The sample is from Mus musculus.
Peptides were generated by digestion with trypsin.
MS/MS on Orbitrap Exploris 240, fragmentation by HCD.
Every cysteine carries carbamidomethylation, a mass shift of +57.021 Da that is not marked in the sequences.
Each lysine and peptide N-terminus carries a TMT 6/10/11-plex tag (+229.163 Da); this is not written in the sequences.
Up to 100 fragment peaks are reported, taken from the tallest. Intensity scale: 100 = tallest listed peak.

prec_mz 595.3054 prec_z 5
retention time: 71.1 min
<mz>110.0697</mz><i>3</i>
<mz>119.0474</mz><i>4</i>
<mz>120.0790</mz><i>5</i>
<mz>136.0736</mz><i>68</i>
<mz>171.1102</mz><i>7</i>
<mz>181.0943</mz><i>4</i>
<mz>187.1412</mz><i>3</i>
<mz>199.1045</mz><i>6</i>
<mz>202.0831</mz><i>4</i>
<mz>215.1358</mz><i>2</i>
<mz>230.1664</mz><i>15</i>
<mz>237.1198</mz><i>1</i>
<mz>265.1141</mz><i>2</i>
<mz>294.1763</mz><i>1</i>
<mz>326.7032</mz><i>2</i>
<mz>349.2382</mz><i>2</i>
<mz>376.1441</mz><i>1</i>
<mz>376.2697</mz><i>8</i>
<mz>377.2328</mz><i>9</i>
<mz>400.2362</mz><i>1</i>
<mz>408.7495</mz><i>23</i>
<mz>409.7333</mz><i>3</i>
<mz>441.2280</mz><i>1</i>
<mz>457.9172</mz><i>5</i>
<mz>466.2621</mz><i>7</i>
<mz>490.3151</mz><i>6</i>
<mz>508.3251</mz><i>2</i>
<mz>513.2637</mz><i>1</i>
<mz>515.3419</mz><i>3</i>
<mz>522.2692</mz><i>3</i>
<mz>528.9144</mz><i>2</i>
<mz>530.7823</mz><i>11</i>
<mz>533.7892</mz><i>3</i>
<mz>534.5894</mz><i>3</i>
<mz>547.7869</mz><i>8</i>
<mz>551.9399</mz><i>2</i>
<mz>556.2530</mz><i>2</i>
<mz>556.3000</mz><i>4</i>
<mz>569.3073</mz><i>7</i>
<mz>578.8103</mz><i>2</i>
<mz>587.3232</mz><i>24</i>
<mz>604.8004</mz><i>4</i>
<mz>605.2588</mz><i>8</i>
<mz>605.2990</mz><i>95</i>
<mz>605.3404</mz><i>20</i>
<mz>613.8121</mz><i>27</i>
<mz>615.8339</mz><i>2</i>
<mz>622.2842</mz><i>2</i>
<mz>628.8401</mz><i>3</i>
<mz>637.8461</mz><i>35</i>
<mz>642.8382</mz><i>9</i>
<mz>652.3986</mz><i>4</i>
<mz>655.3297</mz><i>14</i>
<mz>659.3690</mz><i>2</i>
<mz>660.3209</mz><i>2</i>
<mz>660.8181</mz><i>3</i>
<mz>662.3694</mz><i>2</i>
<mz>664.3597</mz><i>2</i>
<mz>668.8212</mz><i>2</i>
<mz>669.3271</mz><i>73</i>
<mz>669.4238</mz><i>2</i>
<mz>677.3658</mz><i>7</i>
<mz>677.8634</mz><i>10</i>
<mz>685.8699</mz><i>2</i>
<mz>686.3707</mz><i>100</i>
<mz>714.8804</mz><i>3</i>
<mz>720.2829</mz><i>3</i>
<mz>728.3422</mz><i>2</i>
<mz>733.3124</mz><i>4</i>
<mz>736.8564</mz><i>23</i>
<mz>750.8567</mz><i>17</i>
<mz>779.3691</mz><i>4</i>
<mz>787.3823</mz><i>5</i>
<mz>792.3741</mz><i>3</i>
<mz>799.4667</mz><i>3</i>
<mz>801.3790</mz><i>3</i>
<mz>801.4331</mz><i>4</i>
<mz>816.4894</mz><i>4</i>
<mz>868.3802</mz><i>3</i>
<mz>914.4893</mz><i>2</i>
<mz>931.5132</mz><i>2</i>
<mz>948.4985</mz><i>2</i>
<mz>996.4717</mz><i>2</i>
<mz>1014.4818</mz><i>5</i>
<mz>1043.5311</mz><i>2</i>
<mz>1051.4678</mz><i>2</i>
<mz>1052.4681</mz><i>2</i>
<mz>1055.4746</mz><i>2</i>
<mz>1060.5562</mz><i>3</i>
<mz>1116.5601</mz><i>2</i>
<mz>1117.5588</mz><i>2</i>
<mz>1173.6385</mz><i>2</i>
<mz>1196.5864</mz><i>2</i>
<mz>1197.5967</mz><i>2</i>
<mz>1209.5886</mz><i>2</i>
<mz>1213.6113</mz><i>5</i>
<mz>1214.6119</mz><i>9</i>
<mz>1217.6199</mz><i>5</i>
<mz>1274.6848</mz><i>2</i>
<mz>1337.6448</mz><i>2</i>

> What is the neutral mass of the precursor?
That works out to 2971.491 Da: (m/z − 1.00728) × 5.

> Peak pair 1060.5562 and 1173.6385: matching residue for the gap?
Measured gap 113.0823 versus residue mass 113.0841: a match to leucine or isoleucine (L/I).

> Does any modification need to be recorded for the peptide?
Yes, specifically deamidation on N3.

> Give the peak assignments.
y1 at 376.2697; y3 at 669.4238; y4 at 816.4894; y4++ at 408.7495; y5 at 931.5132; y5++ at 466.2621; y6 at 1060.5562; y6++ at 530.7823; y7 at 1173.6385; y7++ at 587.3232; y8 at 1274.6848; y8++ at 637.8461; y9++ at 686.3707; y9+++ at 457.9172; b1 at 377.2328; b2 at 490.3151; b3 at 605.3404; b5++ at 409.7333; b7++ at 547.7869; b8 at 1209.5886; b8++ at 605.2990; b9 at 1337.6448; b9++ at 669.3271; b10++ at 750.8567; b11++ at 801.3790; y2-NH3 at 515.3419; y3-NH3 at 652.3986; y3-NH3++ at 326.7032; y4-NH3 at 799.4667; y4-NH3++ at 400.2362; y5-NH3 at 914.4893; y6-NH3 at 1043.5311; y6-NH3++ at 522.2692; y7-NH3++ at 578.8103; y8-H2O++ at 628.8401; y9-H2O++ at 677.3658; y9-NH3++ at 677.8634; b5-NH3 at 801.4331; b6-NH3 at 948.4985; b9-H2O++ at 660.3209; b9-NH3++ at 660.8181; b11-H2O++ at 792.3741; a1 at 349.2382; internal TP-CO at 171.1102; internal TP-H2O at 181.0943; internal TI-CO at 187.1412; internal TP at 199.1045; internal TI at 215.1358; internal YT-CO at 237.1198; internal YT at 265.1141; internal FHR at 441.2280; internal DFHR at 556.2530; immonium H at 110.0697; immonium F at 120.0790; immonium Y at 136.0736; intact tag at 230.1664

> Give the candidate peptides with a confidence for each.
1. FLN[+0.9840]GRFEDQYTPTIEDFHRK (confidence 0.99)

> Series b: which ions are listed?
b1, b2, b3, b5, b7, b8, b9, b10 and b11.

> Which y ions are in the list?
y1, y3, y4, y5, y6, y7, y8 and y9.

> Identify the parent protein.
GTP-binding protein Rhes (Rasd2, P63032), residues 39 to 58.